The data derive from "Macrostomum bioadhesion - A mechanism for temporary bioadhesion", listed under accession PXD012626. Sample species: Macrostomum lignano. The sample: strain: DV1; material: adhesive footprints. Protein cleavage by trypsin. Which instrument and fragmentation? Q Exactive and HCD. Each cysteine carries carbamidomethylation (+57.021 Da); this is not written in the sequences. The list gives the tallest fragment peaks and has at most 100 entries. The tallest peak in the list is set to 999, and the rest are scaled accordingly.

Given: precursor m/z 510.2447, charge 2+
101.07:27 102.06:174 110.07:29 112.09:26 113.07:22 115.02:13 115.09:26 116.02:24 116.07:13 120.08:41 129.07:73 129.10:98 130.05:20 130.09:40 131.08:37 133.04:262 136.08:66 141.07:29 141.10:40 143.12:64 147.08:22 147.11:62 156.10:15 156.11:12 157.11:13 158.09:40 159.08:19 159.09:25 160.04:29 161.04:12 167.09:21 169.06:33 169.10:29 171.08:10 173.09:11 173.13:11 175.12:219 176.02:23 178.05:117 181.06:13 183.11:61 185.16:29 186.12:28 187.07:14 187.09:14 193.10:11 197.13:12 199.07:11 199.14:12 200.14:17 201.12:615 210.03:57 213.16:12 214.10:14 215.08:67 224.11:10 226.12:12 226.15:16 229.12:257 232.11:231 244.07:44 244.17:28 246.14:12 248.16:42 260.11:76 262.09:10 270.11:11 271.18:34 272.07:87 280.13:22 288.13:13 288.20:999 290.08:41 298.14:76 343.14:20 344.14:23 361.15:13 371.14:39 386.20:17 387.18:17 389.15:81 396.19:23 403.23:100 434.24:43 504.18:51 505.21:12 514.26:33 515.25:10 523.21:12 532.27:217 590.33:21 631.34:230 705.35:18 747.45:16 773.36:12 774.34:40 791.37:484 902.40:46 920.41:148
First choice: VECVEDIR
ID confidence: almost certain, 99%
Theoretical neutral mass: 1018.4753 Da; Intensity explained: 71%; Backbone bonds with an ion: 7 of 7
Fragment ions: 288.20 -> y2, 201.12 -> a2, 791.37 -> y6, 133.04 -> Imm-C(cam), 229.12 -> b2, 232.11 -> CV-CO internal, 631.34 -> y5, 175.12 -> y1, 532.27 -> y4, 102.06 -> Imm-E, 920.41 -> y7, 403.23 -> y3, 272.07 -> EC-H2O internal, 389.15 -> b3, 260.11 -> CV internal, 504.18 -> CVED internal, 902.40 -> y7-H2O, 290.08 -> EC internal, 158.09 -> y1-NH3, 774.34 -> y6-NH3, 371.14 -> b3-H2O, 271.18 -> y2-NH3, 514.26 -> y4-H2O, 112.09 -> Imm-R-NH3, 344.14 -> VED internal, 396.19 -> y6^2, 386.20 -> y3-NH3, 387.18 -> y6-H2O^2, 157.11 -> y1-H2O, 361.15 -> a3, 773.36 -> y6-H2O, 515.25 -> y4-NH3, 262.09 -> EC-CO internal